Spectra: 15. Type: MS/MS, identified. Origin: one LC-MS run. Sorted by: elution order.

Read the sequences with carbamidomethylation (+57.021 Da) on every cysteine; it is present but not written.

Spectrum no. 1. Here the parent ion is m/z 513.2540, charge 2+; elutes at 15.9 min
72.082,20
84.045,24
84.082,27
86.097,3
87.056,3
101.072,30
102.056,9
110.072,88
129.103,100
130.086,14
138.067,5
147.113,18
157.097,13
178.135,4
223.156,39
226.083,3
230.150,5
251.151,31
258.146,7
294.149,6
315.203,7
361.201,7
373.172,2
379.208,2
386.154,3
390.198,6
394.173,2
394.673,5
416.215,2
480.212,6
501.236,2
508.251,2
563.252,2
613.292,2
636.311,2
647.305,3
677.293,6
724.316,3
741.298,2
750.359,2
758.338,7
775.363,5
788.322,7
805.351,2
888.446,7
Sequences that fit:
- HLQEQNEK - 99%
Elemental formula: C42H68N14O16 | Precursor mass error: -0.3 ppm | Species: Leishmania mexicana
Annotation: 84.05 [imm E-H2O]; 84.08 [imm K-NH3]; 86.10 [imm L/I]; 87.06 [imm N]; 101.07 [imm Q]; 102.06 [imm E]; 110.07 [imm H]; 129.10 [y1-H2O]; 130.09 [y1-NH3]; 147.11 [y1]; 223.16 [a2]; 251.15 [b2]; 258.15 [y2-H2O]; 361.20 [b3-H2O]; 373.17 [y3-NH3]; 379.21 [b3]; 390.20 [y3]; 501.24 [y4-NH3]; 508.25 [b4]; 636.31 [b5]; 647.31 [y5]; 750.36 [b6]; 758.34 [y6-NH3]; 775.36 [y6]; 888.45 [y7]

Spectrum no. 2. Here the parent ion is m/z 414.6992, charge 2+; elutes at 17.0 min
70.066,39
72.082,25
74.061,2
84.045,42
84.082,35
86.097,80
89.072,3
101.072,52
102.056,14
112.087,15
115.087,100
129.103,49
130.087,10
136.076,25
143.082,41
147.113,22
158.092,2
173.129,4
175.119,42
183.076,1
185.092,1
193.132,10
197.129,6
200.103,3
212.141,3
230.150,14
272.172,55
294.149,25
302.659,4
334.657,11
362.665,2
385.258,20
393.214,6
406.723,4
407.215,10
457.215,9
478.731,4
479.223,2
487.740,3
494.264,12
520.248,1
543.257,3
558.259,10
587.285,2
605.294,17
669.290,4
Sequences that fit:
- AAQTYM[Oxidation]K - 99%
Elemental formula: C35H57N9O12S | Precursor mass error: -1.1 ppm | Species: Leishmania mexicana
Annotation: 74.06 [imm T]; 84.05 [imm Q-NH3]; 84.08 [imm K-NH3]; 101.07 [imm Q]; 115.09 [a2]; 129.10 [y1-H2O]; 130.09 [y1-NH3]; 136.08 [imm Y]; 143.08 [b2]; 147.11 [y1]; 230.15 [y2-CH4SO]; 294.15 [y2]; 334.66 [y5-H2O^2]; 393.21 [y3-CH4SO]; 457.22 [y3]; 494.26 [y4-CH4SO]; 558.26 [y4]; 669.29 [y5-NH3]

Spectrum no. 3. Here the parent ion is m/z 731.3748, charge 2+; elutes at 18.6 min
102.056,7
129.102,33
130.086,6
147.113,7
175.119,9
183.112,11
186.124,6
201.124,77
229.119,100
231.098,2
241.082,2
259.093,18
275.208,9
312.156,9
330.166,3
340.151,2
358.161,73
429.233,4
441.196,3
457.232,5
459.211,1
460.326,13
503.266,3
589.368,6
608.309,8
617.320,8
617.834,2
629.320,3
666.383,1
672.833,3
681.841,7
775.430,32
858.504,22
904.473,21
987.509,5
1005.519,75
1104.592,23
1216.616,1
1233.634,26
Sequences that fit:
- VEEVTEGEEGKKK - 99%
Elemental formula: C61H104N16O25 | Precursor mass error: -0.6 ppm | Species: Leishmania mexicana
Annotation: 102.06 [imm E]; 129.10 [y1-H2O]; 130.09 [y1-NH3]; 147.11 [y1]; 186.12 [int. GK]; 201.12 [a2]; 229.12 [b2]; 231.10 [int. TE]; 241.08 [int. EE-H2O]; 259.09 [int. EE]; 275.21 [y2]; 330.17 [a3]; 340.15 [b3-H2O]; 358.16 [b3]; 429.23 [a4]; 457.23 [b4]; 459.21 [int. EEVT]; 460.33 [y4]; 503.27 [y9^2]; 589.37 [y5]; 608.31 [y11-H2O^2]; 617.32 [y11^2]; 672.83 [y12-H2O^2]; 681.84 [y12^2]; 775.43 [y7]; 904.47 [y8]; 987.51 [y9-H2O]; 1005.52 [y9]; 1104.59 [y10]; 1216.62 [y11-NH3]; 1233.63 [y11]

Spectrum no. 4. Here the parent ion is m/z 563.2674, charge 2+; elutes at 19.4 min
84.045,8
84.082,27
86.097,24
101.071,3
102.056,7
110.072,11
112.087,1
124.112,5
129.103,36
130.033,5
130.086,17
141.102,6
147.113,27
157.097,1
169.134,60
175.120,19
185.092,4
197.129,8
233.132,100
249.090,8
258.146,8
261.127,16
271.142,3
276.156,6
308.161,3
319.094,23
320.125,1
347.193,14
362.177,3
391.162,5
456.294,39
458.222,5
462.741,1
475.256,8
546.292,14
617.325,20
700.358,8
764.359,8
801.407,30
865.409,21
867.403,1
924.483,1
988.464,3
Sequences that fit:
- M[Oxidation]ITM[Oxidation]AAQAEK - 99%
Elemental formula: C45H80N12O17S2 | Precursor mass error: -0.3 ppm | Species: Leishmania mexicana
Annotation: 84.05 [imm E-H2O]; 84.08 [imm K-NH3]; 86.10 [imm L/I]; 101.07 [imm Q]; 102.06 [imm E]; 129.10 [y1-H2O]; 130.09 [y1-NH3]; 147.11 [y1]; 197.13 [b2-CH4SO]; 233.13 [a2]; 249.09 [int. TM[Oxidation]]; 258.15 [y2-H2O]; 261.13 [b2]; 271.14 [int. AAQ]; 276.16 [y2]; 347.19 [y3]; 362.18 [b3]; 458.22 [y4-NH3]; 475.26 [y4]; 546.29 [y5]; 617.33 [y6]; 764.36 [y7]; 801.41 [y8-CH4SO]; 865.41 [y8]

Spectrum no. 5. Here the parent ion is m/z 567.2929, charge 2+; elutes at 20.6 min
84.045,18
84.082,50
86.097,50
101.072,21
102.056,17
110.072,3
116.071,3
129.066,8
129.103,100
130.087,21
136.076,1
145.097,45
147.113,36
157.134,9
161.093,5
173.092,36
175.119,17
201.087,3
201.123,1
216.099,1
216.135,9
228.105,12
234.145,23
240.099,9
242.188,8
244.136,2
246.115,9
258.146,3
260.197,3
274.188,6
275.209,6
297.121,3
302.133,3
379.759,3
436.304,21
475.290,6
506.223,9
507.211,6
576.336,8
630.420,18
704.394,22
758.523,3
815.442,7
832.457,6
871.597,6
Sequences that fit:
- TAEQGATSQLK - 99%
Elemental formula: C46H80N14O19 | Precursor mass error: -1.0 ppm | Species: Leishmania mexicana
Annotation: 84.05 [imm E-H2O]; 84.08 [imm K-NH3]; 86.10 [imm L/I]; 101.07 [imm Q]; 102.06 [imm E]; 129.10 [y1-H2O]; 130.09 [y1-NH3]; 145.10 [a2]; 147.11 [y1]; 173.09 [b2]; 242.19 [y2-H2O]; 260.20 [y2]; 302.13 [b3]; 475.29 [y4]; 576.34 [y5]; 704.39 [y7]; 832.46 [y8]

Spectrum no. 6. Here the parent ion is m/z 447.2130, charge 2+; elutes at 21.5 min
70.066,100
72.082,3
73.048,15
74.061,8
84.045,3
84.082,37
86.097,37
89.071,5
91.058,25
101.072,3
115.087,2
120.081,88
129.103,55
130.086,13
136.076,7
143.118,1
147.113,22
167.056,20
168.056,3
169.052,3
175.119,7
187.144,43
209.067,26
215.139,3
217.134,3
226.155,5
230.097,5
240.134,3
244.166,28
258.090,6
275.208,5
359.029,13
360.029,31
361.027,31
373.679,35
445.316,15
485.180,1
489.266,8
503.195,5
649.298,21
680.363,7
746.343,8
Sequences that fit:
- FPCSSAPK - 98%
Elemental formula: C39H60N10O12S | Precursor mass error: +0.2 ppm | Species: Leishmania mexicana
Annotation: 70.07 [imm P]; 84.08 [imm K-NH3]; 120.08 [imm F]; 129.10 [y1-H2O]; 130.09 [y1-NH3]; 147.11 [y1]; 217.13 [a2]; 226.16 [y2-H2O]; 230.10 [int. PC-CO]; 244.17 [y2]; 258.09 [int. PC]; 373.68 [y7^2]; 489.27 [y5]; 503.20 [int. PCSSA]; 649.30 [y6]; 746.34 [y7]

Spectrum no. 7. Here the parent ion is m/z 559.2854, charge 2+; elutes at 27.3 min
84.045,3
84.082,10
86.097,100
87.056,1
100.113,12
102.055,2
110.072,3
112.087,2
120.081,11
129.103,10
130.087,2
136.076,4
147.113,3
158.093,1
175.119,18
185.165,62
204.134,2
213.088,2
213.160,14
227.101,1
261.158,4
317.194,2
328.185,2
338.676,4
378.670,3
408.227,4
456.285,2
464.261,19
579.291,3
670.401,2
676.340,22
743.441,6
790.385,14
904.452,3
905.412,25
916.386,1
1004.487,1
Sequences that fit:
- LVDNPDFAAR - 99%
Elemental formula: C49H76N14O16 | Precursor mass error: -0.1 ppm | Species: Leishmania mexicana
Annotation: 86.10 [imm L/I]; 87.06 [imm N]; 112.09 [imm R-NH3]; 120.08 [imm F]; 158.09 [y1-NH3]; 175.12 [y1]; 185.17 [a2]; 213.09 [int. PD]; 213.16 [b2]; 317.19 [y3]; 328.19 [b3]; 338.68 [y6^2]; 464.26 [y4]; 579.29 [y5]; 676.34 [y6]; 790.39 [y7]; 905.41 [y8]; 1004.49 [y9]

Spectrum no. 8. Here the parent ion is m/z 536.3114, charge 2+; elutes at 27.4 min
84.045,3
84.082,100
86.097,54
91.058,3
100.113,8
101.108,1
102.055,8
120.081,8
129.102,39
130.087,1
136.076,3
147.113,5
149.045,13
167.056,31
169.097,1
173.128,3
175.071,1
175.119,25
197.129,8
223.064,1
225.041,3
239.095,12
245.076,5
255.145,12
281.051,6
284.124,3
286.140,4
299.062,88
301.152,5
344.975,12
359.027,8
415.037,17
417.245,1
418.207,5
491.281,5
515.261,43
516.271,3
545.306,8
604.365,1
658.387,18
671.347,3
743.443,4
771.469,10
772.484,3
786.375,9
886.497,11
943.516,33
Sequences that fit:
- KGDILQLER - 99%
Elemental formula: C46H82N14O15 | Precursor mass error: -0.2 ppm | Species: Leishmania mexicana
Annotation: 84.05 [imm E-H2O]; 84.08 [imm K-NH3]; 86.10 [imm L/I]; 101.11 [a1]; 102.06 [imm E]; 169.10 [b2-NH3]; 175.12 [y1]; 284.12 [b3-NH3]; 286.14 [int. GDI]; 301.15 [b3]; 417.25 [y3]; 545.31 [y4]; 658.39 [y5]; 771.47 [y6]; 886.50 [y7]; 943.52 [y8]

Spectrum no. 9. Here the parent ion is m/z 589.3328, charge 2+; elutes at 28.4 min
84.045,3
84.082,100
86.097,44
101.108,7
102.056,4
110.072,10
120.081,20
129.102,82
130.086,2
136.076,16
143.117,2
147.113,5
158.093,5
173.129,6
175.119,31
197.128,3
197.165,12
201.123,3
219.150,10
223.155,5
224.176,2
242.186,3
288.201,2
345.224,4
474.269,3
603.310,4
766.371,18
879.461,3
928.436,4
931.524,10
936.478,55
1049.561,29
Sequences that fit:
- KLGLYEEAVR - 99%
Elemental formula: C53H88N14O16 | Precursor mass error: +0.7 ppm | Species: Leishmania mexicana
Annotation: 84.05 [imm E-H2O]; 84.08 [imm K-NH3]; 86.10 [imm L/I]; 101.11 [a1]; 102.06 [imm E]; 136.08 [imm Y]; 158.09 [y1-NH3]; 175.12 [y1]; 224.18 [b2-H2O]; 242.19 [b2]; 345.22 [y3]; 474.27 [y4]; 603.31 [y5]; 766.37 [y6]; 879.46 [y7]; 936.48 [y8]; 1049.56 [y9]

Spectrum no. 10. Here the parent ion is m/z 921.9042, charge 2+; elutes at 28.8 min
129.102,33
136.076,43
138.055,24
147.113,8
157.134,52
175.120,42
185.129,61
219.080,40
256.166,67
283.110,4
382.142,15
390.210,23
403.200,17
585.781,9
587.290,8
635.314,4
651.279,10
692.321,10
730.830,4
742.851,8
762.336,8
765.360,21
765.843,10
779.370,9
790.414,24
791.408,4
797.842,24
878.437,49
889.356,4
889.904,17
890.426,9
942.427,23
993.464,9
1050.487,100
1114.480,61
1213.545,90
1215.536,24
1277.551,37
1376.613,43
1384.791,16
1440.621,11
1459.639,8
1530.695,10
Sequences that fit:
- AIAM[Oxidation]YYGDYKEEM[Oxidation]AR - 99%
Elemental formula: C80H119N19O27S2 | Precursor mass error: -1.4 ppm | Species: Leishmania mexicana
Annotation: 136.08 [imm Y]; 157.13 [a2]; 175.12 [y1]; 185.13 [b2]; 219.08 [int. AM[Oxidation]]; 256.17 [b3]; 382.14 [int. AM[Oxidation]Y]; 403.20 [b4]; 651.28 [y5]; 762.34 [y6-NH3]; 779.37 [y6]; 878.44 [y7-CH4SO]; 889.90 [parent-CH4SO^2]; 942.43 [y7]; 993.46 [y8-CH4SO]; 1050.49 [y9-CH4SO]; 1114.48 [y9]; 1213.55 [y10-CH4SO]; 1277.55 [y10]; 1376.61 [y11-CH4SO]; 1440.62 [y11]

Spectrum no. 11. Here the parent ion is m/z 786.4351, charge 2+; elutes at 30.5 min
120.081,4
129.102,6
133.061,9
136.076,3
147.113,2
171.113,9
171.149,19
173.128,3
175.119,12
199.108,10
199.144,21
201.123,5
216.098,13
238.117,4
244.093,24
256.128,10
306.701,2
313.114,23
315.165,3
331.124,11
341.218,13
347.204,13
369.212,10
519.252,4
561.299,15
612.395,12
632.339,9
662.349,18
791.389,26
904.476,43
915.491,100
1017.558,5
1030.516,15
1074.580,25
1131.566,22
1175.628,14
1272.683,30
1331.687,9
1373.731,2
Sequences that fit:
- VVTPTGIIETPTTSR - 99%
Elemental formula: C68H118N18O24 | Precursor mass error: -0.6 ppm | Species: Leishmania mexicana
Annotation: 171.15 [a2]; 175.12 [y1]; 199.14 [b2]; 238.12 [int. PTG-H2O]; 256.13 [int. PTG]; 369.21 [int. PTGI]; 561.30 [y5]; 662.35 [y6]; 791.39 [y7]; 904.48 [y8]; 1017.56 [y9]; 1074.58 [y10]; 1175.63 [y11]; 1272.68 [y12]; 1373.73 [y13]

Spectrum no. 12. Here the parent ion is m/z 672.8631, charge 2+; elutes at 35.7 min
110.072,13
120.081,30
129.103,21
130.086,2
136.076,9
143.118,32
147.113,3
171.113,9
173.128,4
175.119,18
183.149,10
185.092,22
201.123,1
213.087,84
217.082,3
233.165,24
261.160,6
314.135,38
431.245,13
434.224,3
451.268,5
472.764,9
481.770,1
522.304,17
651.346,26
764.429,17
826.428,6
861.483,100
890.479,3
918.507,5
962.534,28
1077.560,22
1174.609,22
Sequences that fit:
- AVPDTPIEAYLR - 99%
Elemental formula: C61H97N15O19 | Precursor mass error: +2.3 ppm | Species: Leishmania mexicana
Annotation: 136.08 [imm Y]; 143.12 [a2]; 171.11 [b2]; 175.12 [y1]; 185.09 [int. PD-CO]; 213.09 [int. PD]; 217.08 [int. DT]; 314.14 [int. PDT]; 431.25 [y7^2]; 451.27 [y3]; 472.76 [y8-H2O^2]; 481.77 [y8^2]; 522.30 [y4]; 651.35 [y5]; 764.43 [y6]; 861.48 [y7]; 962.53 [y8]; 1077.56 [y9]; 1174.61 [y10]

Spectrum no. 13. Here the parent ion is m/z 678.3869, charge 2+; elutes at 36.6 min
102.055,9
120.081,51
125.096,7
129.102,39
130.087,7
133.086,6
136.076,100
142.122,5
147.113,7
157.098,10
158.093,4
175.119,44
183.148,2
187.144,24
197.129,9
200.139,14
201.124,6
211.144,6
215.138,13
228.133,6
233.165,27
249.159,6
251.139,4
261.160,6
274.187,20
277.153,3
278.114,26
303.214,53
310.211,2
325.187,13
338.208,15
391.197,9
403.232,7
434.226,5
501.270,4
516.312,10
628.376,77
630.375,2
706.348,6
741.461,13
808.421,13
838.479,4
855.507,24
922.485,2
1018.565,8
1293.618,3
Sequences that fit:
- [Gln->pyro-Glu]-QLLYNIPLDKR - 99%
Elemental formula: C63H102N16O17 | Precursor mass error: -1.2 ppm | Species: Leishmania mexicana
Annotation: 136.08 [imm Y]; 158.09 [y1-NH3]; 175.12 [y1]; 183.15 [int. IP-CO]; 197.13 [a2]; 200.14 [int. NI-CO]; 211.14 [int. IP]; 228.13 [int. NI]; 249.16 [int. LY-CO]; 277.15 [int. LY]; 278.11 [int. YN]; 303.21 [y2]; 310.21 [a3]; 325.19 [int. NIP]; 338.21 [b3]; 391.20 [int. LYN]; 501.27 [b4]; 628.38 [y5]; 741.46 [y6]; 808.42 [b7-NH3]; 838.48 [y7-NH3]; 855.51 [y7]; 1018.57 [y8]

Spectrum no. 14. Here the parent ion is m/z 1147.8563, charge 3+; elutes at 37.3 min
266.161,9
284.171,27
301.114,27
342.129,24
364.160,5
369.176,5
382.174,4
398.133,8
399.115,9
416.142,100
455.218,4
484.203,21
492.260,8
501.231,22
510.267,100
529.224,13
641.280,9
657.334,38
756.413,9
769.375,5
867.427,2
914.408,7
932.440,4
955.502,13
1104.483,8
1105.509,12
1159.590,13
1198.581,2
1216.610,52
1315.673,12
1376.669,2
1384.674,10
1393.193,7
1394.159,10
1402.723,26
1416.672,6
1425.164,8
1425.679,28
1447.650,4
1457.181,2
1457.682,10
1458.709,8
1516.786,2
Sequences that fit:
- DANDLPEDLGEKYGDM[Oxidation]M[Oxidation]LSVGGFAQVFPEHK - 90%
Elemental formula: C150H225N37O52S2 | Precursor mass error: -2.0 ppm | Species: Leishmania mexicana
Annotation: 266.16 [y2-H2O]; 284.17 [y2]; 301.11 [b3]; 342.13 [int. PED]; 364.16 [int. PEH]; 398.13 [b4-H2O]; 399.12 [b4-NH3]; 416.14 [b4]; 492.26 [y4-H2O]; 501.23 [a5]; 510.27 [y4]; 529.22 [b5]; 641.28 [int. PEDLGE]; 657.33 [y5]; 756.41 [y6]; 867.43 [y7-NH3]; 955.50 [y8]; 1104.48 [b20-H2O^2]; 1159.59 [y10]; 1216.61 [y11]; 1315.67 [y12]; 1402.72 [y13]; 1457.18 [y26^2]

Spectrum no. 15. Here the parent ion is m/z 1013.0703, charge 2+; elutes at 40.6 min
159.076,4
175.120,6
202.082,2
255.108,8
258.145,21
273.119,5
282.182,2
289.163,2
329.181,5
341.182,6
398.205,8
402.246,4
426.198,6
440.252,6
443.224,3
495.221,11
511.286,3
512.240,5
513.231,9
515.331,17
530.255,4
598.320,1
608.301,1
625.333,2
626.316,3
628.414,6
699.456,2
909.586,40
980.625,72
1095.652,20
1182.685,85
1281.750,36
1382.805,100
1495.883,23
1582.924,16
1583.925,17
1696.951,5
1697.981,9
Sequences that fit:
- TGVANSITVSDAPLAILLNR - 99%
Elemental formula: C88H153N25O29 | Precursor mass error: -0.3 ppm | Species: Leishmania mexicana
Annotation: 159.08 [b2]; 175.12 [y1]; 202.08 [int. NS]; 255.11 [int. ANS-H2O]; 258.15 [b3]; 273.12 [int. ANS]; 282.18 [int. APL]; 289.16 [y2]; 329.18 [b4]; 402.25 [y3]; 426.20 [b5-NH3]; 443.22 [b5]; 512.24 [b6-H2O]; 513.23 [b6-NH3]; 515.33 [y4]; 530.26 [b6]; 625.33 [b7-H2O]; 626.32 [b7-NH3]; 628.41 [y5]; 699.46 [y6]; 909.59 [y8]; 980.63 [y9]; 1095.65 [y10]; 1182.69 [y11]; 1281.75 [y12]; 1382.81 [y13]; 1495.88 [y14]; 1582.92 [y15]; 1583.93 [y15 isotope]; 1696.95 [y16]

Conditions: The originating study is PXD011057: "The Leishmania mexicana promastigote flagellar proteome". The sample derives from Leishmania mexicana MHOM/GT/2001/U1103. Recorded for this sample: run type: fraction series; time: promastigote stage; material: deflagellated cell bodies; extract: detergent-soluble (1% octylglucoside supernatant); fraction: gel slice 3. Digestion: trypsin. What were the spectra measured on? Q Exactive.